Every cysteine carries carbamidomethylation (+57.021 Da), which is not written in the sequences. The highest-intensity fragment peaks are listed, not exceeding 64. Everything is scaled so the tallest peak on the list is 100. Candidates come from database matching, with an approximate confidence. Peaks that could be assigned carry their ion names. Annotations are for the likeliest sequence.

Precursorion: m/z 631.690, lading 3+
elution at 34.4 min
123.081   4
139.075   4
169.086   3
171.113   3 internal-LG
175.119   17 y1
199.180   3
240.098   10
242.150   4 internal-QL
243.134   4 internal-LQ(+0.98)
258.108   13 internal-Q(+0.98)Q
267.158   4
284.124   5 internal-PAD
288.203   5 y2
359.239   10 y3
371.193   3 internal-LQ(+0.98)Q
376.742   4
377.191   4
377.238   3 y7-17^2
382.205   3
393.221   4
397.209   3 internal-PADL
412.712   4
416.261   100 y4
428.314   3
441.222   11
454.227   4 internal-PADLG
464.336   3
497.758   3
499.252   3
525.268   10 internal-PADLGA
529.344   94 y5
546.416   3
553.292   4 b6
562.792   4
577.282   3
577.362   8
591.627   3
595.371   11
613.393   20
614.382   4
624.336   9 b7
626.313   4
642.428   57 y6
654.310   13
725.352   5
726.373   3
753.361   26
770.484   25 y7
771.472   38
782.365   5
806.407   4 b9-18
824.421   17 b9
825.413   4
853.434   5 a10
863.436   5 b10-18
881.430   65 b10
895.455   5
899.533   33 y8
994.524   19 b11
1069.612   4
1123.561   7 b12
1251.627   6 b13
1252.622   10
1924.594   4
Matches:
#1 VPADLGAEAGLQ(+0.98)QLLGALR (leaning)
#2 VPADLGAEAGLQQ(+0.98)LLGALR (doubtful)
Protein match: Sepiapterin reductase (SPR, P35270)
Protein's organism: Homo sapiens

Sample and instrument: Biological source: Homo sapiens. Experimental condition: run type: fraction series; strain: HEK293; material: cells; fraction: 07. The enzyme used for digestion was trypsin. Fragmentation type: HCD.